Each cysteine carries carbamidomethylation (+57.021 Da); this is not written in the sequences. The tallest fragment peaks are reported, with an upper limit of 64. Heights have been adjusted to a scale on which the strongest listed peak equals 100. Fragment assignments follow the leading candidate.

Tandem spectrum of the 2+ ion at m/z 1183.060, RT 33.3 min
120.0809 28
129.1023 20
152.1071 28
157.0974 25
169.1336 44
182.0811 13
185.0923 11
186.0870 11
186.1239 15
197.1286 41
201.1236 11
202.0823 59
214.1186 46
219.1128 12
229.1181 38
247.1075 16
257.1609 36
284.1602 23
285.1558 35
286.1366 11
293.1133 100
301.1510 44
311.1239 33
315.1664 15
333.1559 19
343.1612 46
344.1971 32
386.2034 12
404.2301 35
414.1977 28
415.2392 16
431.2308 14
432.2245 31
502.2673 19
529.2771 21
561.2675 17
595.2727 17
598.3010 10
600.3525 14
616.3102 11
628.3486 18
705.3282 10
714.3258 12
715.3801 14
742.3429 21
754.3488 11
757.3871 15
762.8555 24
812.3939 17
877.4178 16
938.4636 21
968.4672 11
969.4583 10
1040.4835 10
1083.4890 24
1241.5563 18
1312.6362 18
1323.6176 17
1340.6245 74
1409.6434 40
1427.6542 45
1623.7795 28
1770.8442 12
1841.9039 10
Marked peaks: {"182.0811": "y1 +Y", "311.1239": "y2 +E", "595.2727": "y6", "742.3429": "y7 +F", "938.4636": "y9 +PV", "202.0823": "b2 +SN", "301.1510": "b3 +V", "968.4672": "b8", "1083.4890": "b9 +D", "1241.5563": "b11 +TG", "1340.6245": "b12 +V", "1427.6542": "b13 +S", "714.3258": "b13++", "762.8555": "b14++ +P", "1623.7795": "b15 +V", "812.3939": "b15++", "1770.8442": "b16 +F", "293.1133": "y2-H2O", "1409.6434": "b13-H2O", "705.3282": "b13-H2O++", "754.3488": "b14-NH3++", "877.4178": "b16-NH3++", "969.4583": "b19-H2O++", "1312.6362": "a12", "129.1023": "internal GV-CO", "157.0974": "internal GV", "169.1336": "internal PV-CO", "185.0923": "internal SP", "186.0870": "internal AGG", "186.1239": "internal NV-CO", "197.1286": "internal PV", "201.1236": "internal VE-CO", "214.1186": "internal NV", "219.1128": "internal FA", "229.1181": "internal VE", "284.1602": "internal VSP", "285.1558": "internal AGGV", "333.1559": "internal FAGG", "343.1612": "internal GGVE", "344.1971": "internal PVF", "431.2308": "internal SPVF", "529.2771": "internal PVFAGG", "120.0809": "Imm-F"}
Proposed peptide: SNVYGK(+68.03)NHDTGVSPVFAGGVEY (prob. 0.90)
Modifications: crotonylation on K6 | Calculated mass: 2364.1022 Da | Backbone bonds with an ion: 12 of 21 | From protein: Outer membrane protein A (ompA, P0A911) | Species: Escherichia coli | Cleavage: one end was not made by the enzyme | Stretches of unproven order: S1-N2, Y4-H8, T10-G11, A17-V20

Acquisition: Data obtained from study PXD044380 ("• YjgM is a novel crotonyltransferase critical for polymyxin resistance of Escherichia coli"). The sample derives from Escherichia coli. Recorded for this sample: material: whole-cell protein; genotype: wild type; extract: crotonyl-lysine peptide enrichment. The protease here was trypsin. Setup: Q Exactive, HCD.